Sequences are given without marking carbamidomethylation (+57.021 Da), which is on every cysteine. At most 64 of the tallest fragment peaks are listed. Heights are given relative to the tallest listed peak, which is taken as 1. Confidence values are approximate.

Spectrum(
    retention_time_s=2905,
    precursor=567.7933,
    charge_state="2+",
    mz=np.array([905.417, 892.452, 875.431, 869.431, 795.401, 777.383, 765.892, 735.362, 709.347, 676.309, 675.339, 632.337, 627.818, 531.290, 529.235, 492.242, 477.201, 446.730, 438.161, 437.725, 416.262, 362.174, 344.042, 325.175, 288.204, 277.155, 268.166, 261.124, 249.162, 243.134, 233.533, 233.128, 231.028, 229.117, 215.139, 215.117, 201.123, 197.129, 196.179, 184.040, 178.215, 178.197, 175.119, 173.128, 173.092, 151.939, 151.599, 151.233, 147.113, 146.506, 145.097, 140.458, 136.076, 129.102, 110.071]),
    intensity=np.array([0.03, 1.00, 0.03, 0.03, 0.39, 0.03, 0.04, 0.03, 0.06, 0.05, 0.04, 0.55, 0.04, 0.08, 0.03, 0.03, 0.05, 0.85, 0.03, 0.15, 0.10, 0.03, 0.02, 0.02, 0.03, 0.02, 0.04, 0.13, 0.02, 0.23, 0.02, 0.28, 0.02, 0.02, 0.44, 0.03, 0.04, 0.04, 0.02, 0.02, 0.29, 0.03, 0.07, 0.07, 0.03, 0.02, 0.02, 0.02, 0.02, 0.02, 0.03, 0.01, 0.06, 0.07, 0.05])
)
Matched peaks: 136.076 [immonium Y], 175.119 [y1], 215.139 [a2], 233.128 [int(PY-CO)], 243.134 [b2], 261.124 [int(PY)], 288.204 [y2], 362.174 [int(PYT)], 416.262 [y3], 437.725 [y7-H2O++], 446.730 [y7++], 477.201 [int(PYTD)], 531.290 [y4], 632.337 [y5], 795.401 [y6], 875.431 [y7-NH3], 892.452 [y7]
Proposed peptide: LEPYTDQLR
Confidence: 0.99
Mods: none
Formula: C50H79N13O17
Theoretical neutral mass: 1133.5717 Da
Explained intensity: 76%
Bond coverage: 7 of 8
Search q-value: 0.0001
Observed mass: 1133.572 Da

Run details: The sample originates from Macaca mulatta. Recorded for this sample: material: depleted plasma; health: cortical injury of primary motor cortex; time: 14 days after injury (before second infusion). Proteolysis: trypsin. These are HCD spectra acquired on Orbitrap Fusion Lumos.